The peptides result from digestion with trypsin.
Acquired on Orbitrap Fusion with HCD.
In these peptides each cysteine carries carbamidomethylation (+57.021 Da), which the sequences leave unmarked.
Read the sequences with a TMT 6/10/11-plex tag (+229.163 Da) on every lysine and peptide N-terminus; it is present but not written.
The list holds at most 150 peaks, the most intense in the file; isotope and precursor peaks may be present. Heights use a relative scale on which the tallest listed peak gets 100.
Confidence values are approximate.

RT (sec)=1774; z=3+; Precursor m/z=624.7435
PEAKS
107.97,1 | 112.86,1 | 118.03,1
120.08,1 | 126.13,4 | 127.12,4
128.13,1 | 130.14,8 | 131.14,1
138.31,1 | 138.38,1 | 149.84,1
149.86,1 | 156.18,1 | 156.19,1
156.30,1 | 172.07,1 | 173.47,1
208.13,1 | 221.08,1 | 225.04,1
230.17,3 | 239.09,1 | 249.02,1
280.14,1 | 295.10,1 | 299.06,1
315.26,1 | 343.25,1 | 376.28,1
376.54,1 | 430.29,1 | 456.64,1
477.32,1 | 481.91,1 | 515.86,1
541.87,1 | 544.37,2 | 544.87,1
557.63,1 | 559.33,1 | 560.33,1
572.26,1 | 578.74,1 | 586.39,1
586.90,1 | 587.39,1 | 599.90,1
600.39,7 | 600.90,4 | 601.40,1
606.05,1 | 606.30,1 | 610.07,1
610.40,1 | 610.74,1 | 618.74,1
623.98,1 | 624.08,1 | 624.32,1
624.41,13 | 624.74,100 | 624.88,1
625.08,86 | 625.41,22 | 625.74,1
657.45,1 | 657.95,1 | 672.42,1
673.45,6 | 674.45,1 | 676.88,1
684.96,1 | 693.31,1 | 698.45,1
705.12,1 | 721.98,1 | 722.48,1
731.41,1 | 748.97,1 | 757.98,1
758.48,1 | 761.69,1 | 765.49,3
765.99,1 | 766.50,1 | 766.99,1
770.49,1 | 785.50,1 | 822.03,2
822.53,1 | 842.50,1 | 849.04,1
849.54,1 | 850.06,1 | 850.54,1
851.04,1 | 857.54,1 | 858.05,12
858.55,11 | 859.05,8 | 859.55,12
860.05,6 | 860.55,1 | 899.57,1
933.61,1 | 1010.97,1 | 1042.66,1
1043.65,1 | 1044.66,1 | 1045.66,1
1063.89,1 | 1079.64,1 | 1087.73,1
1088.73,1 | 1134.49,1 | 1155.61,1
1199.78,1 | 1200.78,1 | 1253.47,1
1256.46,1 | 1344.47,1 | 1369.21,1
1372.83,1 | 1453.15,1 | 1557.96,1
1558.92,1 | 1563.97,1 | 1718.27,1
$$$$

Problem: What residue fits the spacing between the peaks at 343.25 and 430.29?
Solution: The match is serine (S): gap 87.04, residue mass 87.03.

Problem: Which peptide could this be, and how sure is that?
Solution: LSELLGKPVTK (confident, 99%)

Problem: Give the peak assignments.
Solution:
m/z 624.74: precursor+++
m/z 625.08: precursor+++ isotope
m/z 625.41: precursor+++ 2nd isotope
m/z 130.14: reporter ion
m/z 600.39: b_7++
m/z 673.45: y_4
m/z 127.12: reporter ion
m/z 600.90: b_7++ isotope
m/z 126.13: reporter ion
m/z 765.49: y_10++
m/z 230.17: intact tag
m/z 544.37: y_6++
m/z 674.45: y_4 isotope
m/z 765.99: y_10++ isotope
m/z 343.25: b_1
m/z 376.28: y_1
m/z 477.32: y_2
m/z 785.50: b_5
m/z 559.33: b_3
m/z 657.45: y_8++
m/z 618.74: precursor-H2O+++
m/z 1087.73: y_6
m/z 601.40: b_7++ 2nd isotope
m/z 625.74: precursor+++ 3rd isotope
m/z 657.95: y_8++ isotope
m/z 698.45: b_9++
m/z 315.26: a_1
m/z 515.86: y_5++
m/z 722.48: y_9++ isotope
m/z 721.98: y_9++
m/z 1199.78: b_7
m/z 430.29: b_2
m/z 1088.73: y_6 isotope
m/z 1200.78: b_7 isotope
m/z 560.33: b_3 isotope
m/z 748.97: b_10++
m/z 128.13: reporter ion
m/z 131.14: reporter ion

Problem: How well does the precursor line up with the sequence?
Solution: That is an error of +1.2 ppm, since the calculated m/z is 624.7427.

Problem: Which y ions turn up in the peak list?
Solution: y1, y2, y4, y5, y6, y8, y9 and y10.

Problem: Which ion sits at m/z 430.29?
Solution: Identity of m/z 430.29: b_2 - the first 2 residues (LS), charge 1+.

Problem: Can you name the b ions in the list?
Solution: b1, b2, b3, b5, b7, b9 and b10.